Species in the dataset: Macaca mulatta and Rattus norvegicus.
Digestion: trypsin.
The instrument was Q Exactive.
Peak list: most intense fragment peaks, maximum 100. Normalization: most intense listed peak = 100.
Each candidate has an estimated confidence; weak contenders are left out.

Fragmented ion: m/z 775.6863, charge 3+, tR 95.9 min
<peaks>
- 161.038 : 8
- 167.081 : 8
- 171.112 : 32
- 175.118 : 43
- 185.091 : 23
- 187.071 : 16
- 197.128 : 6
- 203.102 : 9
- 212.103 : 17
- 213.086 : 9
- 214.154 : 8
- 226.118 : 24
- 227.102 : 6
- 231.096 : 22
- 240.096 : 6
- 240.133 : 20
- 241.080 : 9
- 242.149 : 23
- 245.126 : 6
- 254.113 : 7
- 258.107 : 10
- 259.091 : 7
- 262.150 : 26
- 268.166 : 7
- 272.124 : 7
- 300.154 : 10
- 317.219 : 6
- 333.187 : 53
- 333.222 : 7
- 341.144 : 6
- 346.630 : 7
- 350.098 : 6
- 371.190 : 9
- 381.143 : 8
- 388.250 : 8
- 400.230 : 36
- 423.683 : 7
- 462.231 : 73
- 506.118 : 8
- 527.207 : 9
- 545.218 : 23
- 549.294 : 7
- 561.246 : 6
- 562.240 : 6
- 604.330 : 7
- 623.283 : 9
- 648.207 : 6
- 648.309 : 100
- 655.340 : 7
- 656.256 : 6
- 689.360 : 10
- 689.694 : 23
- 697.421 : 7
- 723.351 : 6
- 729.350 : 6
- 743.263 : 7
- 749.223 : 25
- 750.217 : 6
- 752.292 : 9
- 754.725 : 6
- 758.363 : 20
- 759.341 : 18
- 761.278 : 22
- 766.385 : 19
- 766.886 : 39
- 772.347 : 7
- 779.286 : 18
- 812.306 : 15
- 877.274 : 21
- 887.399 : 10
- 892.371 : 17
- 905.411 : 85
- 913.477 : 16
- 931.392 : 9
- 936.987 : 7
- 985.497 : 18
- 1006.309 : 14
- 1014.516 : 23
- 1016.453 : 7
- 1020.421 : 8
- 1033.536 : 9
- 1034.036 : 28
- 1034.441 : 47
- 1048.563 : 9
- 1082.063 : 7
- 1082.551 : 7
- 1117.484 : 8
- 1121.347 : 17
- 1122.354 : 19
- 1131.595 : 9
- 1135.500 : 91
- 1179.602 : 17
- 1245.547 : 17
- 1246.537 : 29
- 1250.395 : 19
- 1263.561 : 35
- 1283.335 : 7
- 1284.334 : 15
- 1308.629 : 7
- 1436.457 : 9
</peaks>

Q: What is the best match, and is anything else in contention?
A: GLPSSASDM(ox)SLQTEEQWEASR [probable, 90%]

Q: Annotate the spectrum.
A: {"y1": 175.118, "y2": 262.150, "y3": 333.187, "y4": 462.231, "y5": 648.309, "y7": 905.411, "y8": 1034.441, "y9": 1135.500, "y10": 1263.561, "b2": 171.112, "b3": 268.166, "y2-17": 245.126, "y6-18": 758.363, "y6-17": 759.341, "y7-18": 887.399, "y8-18": 1016.453, "y9-18": 1117.484, "y10-18": 1245.547, "y10-17": 1246.537, "y10-18^2": 623.283, "y18-18^2": 1020.421, "b10-18": 931.392, "int. PS-18": 167.081, "int. PS": 185.091, "int. TE-28": 203.102, "int. TE-18": 213.086, "int. LQ-28": 214.154, "int. TE": 231.096, "int. EQ-18": 240.096, "int. EE-18": 241.080, "int. LQ": 242.149, "int. PSS-18": 254.113, "int. EQ": 258.107, "int. EE": 259.091, "int. PSS": 272.124, "int. SDM(ox)": 350.098, "int. PSSASD": 545.218}

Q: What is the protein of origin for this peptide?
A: Zinc finger piccolo-type domain-containing protein (EGK_11633, G7MIM0, Macaca mulatta), residues 2546 to 2566; it is shared, with other genes numbering 1.